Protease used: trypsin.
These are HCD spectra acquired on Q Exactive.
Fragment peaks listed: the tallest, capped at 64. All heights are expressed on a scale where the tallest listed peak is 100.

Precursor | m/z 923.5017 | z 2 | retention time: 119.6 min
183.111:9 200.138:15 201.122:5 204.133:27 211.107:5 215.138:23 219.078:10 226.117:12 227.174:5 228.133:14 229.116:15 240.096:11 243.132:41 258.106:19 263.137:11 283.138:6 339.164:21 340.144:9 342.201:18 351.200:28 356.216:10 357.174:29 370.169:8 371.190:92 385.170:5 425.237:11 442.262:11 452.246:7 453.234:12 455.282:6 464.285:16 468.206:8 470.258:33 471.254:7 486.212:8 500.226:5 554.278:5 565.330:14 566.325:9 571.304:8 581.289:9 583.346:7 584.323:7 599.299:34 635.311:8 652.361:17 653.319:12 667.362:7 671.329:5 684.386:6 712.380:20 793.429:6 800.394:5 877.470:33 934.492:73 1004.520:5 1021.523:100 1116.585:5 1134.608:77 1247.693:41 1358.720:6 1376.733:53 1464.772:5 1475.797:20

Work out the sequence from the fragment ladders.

Precursor at m/z 923.5017 and 2+, hence neutral mass 1844.989 Da.

y fragments, read from the C-terminus, starting with one water and one proton (19.018):
y2 204.133: +185.115 = a gap, perhaps G + K
y3 351.200: +147.067 = F
y4 464.285: +113.085 = L/I
y5 565.330: +101.045 = T
y6 652.361: +87.031 = S
y8 877.470: +225.109 = a gap, perhaps P + Q
y9 934.492: +57.022 = G
y10 1021.523: +87.031 = S
y11 1134.608: +113.085 = L/I
y12 1247.693: +113.085 = L/I
y13 1376.733: +129.040 = E
y14 1475.797: +99.064 = V
From the final y ion to the whole peptide (MH+): 370.20 = residues not identified by this step

From the N-terminus, the b series, with one proton (1.007) as its origin:
b2 243.132: +242.125 = a gap, perhaps E + L/I, or K + N
b3 371.190: +128.058 = Q
b4 470.258: +99.068 = V
b5 599.299: +129.041 = E
b6 712.380: +113.081 = L/I

Putting the steps together: [gap 242.125]QVELLSG[gap 225.109]STLF[gap 185.115]. This is not a full sequence. Leu and Ile weigh the same, so both are written L.

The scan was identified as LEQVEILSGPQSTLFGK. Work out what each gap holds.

LE accounts for the 242.125 gap (calc. 242.127).
PQ accounts for the 225.109 gap (calc. 225.111).
GK accounts for the 185.115 gap (calc. 185.116).
The whole peptide comes to 1844.988 Da, against 1844.989 measured.

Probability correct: 0.99
Fragment annotation: int LS-18 = 183.111, int QV-28 = 200.138, int LS = 201.122, y2 = 204.133, int VE-18 = 211.107, a2 = 215.138, int PQ = 226.117, int IL = 227.174, int QV = 228.133, int VE = 229.116, int EQ-18 = 240.096, b2 = 243.132, int EQ = 258.106, int GPQ = 283.138, int EQV-18 = 339.164, int VEI = 342.201, y3 = 351.200, int EIL = 356.216, int EQV = 357.174, int SGPQ = 370.169, b3 = 371.190, a4 = 442.262, b4-18 = 452.246, b4-17 = 453.234, int VEIL = 455.282, y4 = 464.285, b4 = 470.258, int EQVE = 486.212, y5 = 565.330, a5 = 571.304, b5-18 = 581.289, b5 = 599.299, y6 = 652.361, a6 = 684.386, b6 = 712.380, y15-18^2 = 793.429, y8 = 877.470, y9 = 934.492, y10 = 1021.523, y11 = 1134.608, y12 = 1247.693, y13-18 = 1358.720, y13 = 1376.733, y14 = 1475.797